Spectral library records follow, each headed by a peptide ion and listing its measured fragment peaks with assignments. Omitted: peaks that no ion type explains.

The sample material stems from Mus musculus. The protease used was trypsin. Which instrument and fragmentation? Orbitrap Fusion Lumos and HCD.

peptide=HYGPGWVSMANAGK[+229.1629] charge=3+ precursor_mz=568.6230
158.092 5 int. AN-CO
159.091 18 imm(W)
186.087 7 int. AN
191.085 10 int. SM-CO
219.080 6 int. SM
230.170 30 intact tag
273.134 13 a2
301.129 20 b2
340.140 7 b3-H2O
341.160 5 int. PGW
349.656 12 b6++
358.151 6 b3
376.276 29 y1
398.182 4 int. GPGW
433.297 100 y2
433.701 7 b8-H2O++
442.706 4 b8++
484.230 3 a5
494.214 3 b5-H2O
504.334 45 y3
512.225 27 b5
601.350 20 y4-NH3
618.376 49 y4
670.309 19 a6
672.387 20 y5-NH3
680.293 7 b6-H2O
689.414 27 y5
698.304 66 b6
769.377 9 a7
797.372 18 b7
803.427 7 y6-NH3
820.454 5 y6
856.409 4 a8
866.393 39 b8-H2O
884.403 22 b8
890.459 10 y7-NH3
907.486 9 y7
997.432 4 b9-H2O
1015.444 8 b9
1086.481 5 b10
Certainty: 0.99

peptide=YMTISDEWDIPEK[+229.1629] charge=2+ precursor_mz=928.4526
136.076 10 imm(Y)
159.092 4 imm(W)
187.144 7 int. TI-CO
201.123 2 int. IS
203.066 3 int. SD
215.085 3 int. MT-H2O
215.139 5 int. TI
230.170 13 intact tag
233.095 3 int. MT
245.077 3 int. DE
267.116 19 a2
295.111 14 b2
298.119 2 int. EW-H2O
302.113 2 int. WD
302.171 2 int. TIS
314.098 1 int. SDE-H2O
316.129 1 int. EW
316.150 1 int. ISD
332.109 6 int. SDE
376.275 26 y1
378.148 17 b3-H2O
396.158 12 b3
413.146 2 int. DEW-H2O
417.197 1 int. TISD
431.156 2 int. DEW
487.308 1 y2-H2O
491.232 1 b4-H2O
505.318 6 y2
518.187 2 int. SDEW
546.183 2 int. DEWD
584.360 3 y3-H2O
602.370 100 y3
715.454 22 y4
830.481 10 y5
1016.559 9 y6
1127.594 2 y7-H2O
1145.602 3 y7
1260.629 3 y8
1347.660 6 y9
1460.735 1 y10
Certainty: 0.99

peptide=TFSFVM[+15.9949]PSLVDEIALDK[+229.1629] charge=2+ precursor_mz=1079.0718
120.081 21 imm(F)
167.082 6 int. PS-H2O
185.092 7 int. PS
207.113 16 int. FS-CO
219.149 5 int. FV-CO
221.128 35 a2
230.170 44 intact tag
235.108 25 int. FS
245.095 7 int. M[+15.9949]P
247.111 9 int. VM[+15.9949]
247.144 7 int. FV
249.123 33 b2
280.166 9 int. PSL-H2O
298.176 14 int. PSL
316.166 7 int. SFV-H2O
318.145 42 b3-H2O
334.176 16 int. SFV
336.156 21 b3
376.276 100 y1
394.180 6 int. FVM[+15.9949]
397.245 9 int. PSLV
455.229 5 a4
465.214 16 b4-H2O
481.212 5 int. SFVM[+15.9949]
483.224 4 b4
491.303 35 y2
512.272 11 int. PSLVD
564.282 8 b5-H2O
604.387 39 y3
641.314 9 int. PSLVDE
675.424 64 y4
788.508 26 y5
899.539 7 y6-H2O
917.550 31 y6
1032.577 41 y7
1131.646 23 y8
1132.648 24 y8 isotope
1244.730 10 y9
1245.734 12 y9 isotope
1331.761 8 y10
1332.765 11 y10 isotope
1428.814 52 y11
1429.817 86 y11 isotope
1511.852 10 y12-CH4SO
Certainty: 0.99

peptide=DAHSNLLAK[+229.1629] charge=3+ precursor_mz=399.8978
202.082 2 int. SN
207.088 2 int. HS-H2O
209.103 4 int. AH
225.098 5 int. HS
230.170 12 intact tag
296.136 2 a3
306.120 11 b3-H2O
321.131 4 int. HSN-H2O
324.131 28 b3
339.141 8 int. HSN
376.276 37 y1
383.168 3 a4
393.152 11 b4-H2O
410.179 2 int. AHSN
411.163 13 b4
447.313 100 y2
452.226 3 int. HSNL
497.211 6 a5
507.195 24 b5-H2O
508.178 2 b5-NH3
525.206 23 b5
560.397 8 y3
610.294 8 a6
620.278 3 b6-H2O
621.263 1 b6-NH3
638.289 12 b6
Certainty: 0.99

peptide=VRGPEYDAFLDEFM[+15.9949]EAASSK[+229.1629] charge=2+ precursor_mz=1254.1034
120.081 7 imm(F)
230.170 51 intact tag
239.150 19 b2-NH3
256.177 10 b2
284.124 12 int. GPE
376.276 36 y1
463.308 27 y2
511.299 7 a5
539.294 20 b5
550.340 34 y3
621.377 27 y4
692.414 26 y5
800.359 6 b7-NH3
803.445 11 y6-H2O
817.384 100 b7
821.457 13 y6
888.422 6 b8
904.493 15 y7-CH4SO
1051.561 13 y8-CH4SO
1180.605 24 y9-CH4SO
1222.101 8 parent-CH4SO++
1245.599 6 parent-NH3++
1263.600 60 b11
1264.603 68 b11 isotope
1295.631 10 y10-CH4SO
1296.635 11 y10-CH4SO isotope
1364.648 7 a12
1392.642 10 b12
1393.644 16 b12 isotope
1408.715 5 y11-CH4SO
1626.823 14 y13-CH4SO
Certainty: 0.99